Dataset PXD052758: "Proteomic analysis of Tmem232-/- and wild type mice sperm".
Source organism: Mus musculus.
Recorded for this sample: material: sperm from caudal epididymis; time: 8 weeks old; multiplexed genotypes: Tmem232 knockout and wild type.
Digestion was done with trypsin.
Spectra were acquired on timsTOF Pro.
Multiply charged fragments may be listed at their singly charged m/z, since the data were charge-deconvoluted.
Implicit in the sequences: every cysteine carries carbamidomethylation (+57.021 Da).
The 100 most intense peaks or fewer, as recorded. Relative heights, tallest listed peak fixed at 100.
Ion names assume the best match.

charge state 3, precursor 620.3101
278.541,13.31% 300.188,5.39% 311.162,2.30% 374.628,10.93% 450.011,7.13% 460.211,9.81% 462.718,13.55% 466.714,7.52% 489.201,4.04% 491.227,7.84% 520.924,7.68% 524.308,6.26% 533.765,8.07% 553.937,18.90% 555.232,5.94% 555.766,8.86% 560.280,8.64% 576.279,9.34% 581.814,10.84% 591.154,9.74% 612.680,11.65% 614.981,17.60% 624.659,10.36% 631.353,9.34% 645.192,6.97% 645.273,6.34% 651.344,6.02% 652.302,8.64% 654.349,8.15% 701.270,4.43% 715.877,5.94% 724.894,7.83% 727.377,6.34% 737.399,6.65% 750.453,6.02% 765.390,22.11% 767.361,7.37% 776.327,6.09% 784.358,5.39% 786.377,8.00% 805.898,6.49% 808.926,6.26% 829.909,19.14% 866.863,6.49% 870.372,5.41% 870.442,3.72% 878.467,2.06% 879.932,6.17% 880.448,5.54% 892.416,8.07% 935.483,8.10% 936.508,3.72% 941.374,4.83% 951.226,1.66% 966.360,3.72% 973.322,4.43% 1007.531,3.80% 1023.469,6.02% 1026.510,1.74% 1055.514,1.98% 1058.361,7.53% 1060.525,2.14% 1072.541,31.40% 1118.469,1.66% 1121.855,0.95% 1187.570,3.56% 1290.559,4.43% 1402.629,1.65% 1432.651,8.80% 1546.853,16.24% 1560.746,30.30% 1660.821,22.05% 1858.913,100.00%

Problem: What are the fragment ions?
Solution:
300.19,b3
462.72,b8++
491.23,b9++
652.30,y5
654.35,b6-H2O
765.39,y6
829.91,y14++
870.44,y15-H2O++
878.47,y7
935.48,y8
1055.51,y9-NH3
1072.54,y9
1187.57,y10
1858.91,precursor

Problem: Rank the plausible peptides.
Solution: TVVKDEDHGILDQFSR
Posterior probability: 99%

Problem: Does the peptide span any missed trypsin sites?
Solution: 1, namely after K4.

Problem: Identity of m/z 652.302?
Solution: mz=652.302; ion=y5; description=the last 5 residues (DQFSR), charge 1+

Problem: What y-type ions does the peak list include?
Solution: y5, y6, y7, y8, y9, y10 and y14.

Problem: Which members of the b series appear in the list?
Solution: b3, b8 and b9.